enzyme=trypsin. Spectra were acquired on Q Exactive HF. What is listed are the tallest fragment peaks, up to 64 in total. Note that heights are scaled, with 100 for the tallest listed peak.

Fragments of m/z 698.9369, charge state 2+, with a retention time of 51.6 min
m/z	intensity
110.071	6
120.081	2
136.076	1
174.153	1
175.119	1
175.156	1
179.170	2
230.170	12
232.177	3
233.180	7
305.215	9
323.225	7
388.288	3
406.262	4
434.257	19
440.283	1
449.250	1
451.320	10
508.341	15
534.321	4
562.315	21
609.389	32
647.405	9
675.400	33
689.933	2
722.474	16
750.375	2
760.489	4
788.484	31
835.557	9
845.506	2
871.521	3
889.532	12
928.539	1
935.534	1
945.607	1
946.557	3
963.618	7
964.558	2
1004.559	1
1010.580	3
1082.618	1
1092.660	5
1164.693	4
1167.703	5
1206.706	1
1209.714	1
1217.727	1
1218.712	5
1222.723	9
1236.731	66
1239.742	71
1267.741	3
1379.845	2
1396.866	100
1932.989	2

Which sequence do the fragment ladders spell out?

Precursor (2+) at m/z 698.9369: neutral mass 1395.859 Da.

y ions, from the C-terminus, starting at water plus a proton (19.018):
y1 451.320: +432.302 = K(+304.21)
y2 508.341: +57.021 = G
y3 609.389: +101.048 = T
y4 722.474: +113.085 = L/I
y5 835.557: +113.083 = L/I
y6 963.618: +128.061 = Q
Remaining mass between the last y ion and MH+: 433.25 = E with the terminal +304.21

b series read N-terminus first; origin at a proton (1.007):
b1 434.257: +433.250 = E with the terminal +304.21
b2 562.315: +128.058 = Q
b3 675.400: +113.085 = L/I
b4 788.484: +113.084 = L/I
b5 889.532: +101.048 = T
b6 946.557: +57.025 = G
Last b ion to whole peptide (MH+, less water): 432.30 = K(+304.21)

Result: (tmtpro)-EQLITGK(tmtpro), 1395.858 Da (calculated). The masses do not tell L from I, so that choice is not read from the ladders.

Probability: 99%
Ions assigned: y1 (451.320), y2 (508.341), y3 (609.389), y4 (722.474), y5 (835.557), y6 (963.618), b1 (434.257), b2 (562.315), b3 (675.400), b4 (788.484), b5 (889.532), b6 (946.557), y6-H2O (945.607), b5-H2O (871.521), b6-H2O (928.539), a1 (406.262), a2 (534.321), a3 (647.405), a4 (760.489), prec-H2O^2 (689.933), prec (1396.866), tag ion (305.215)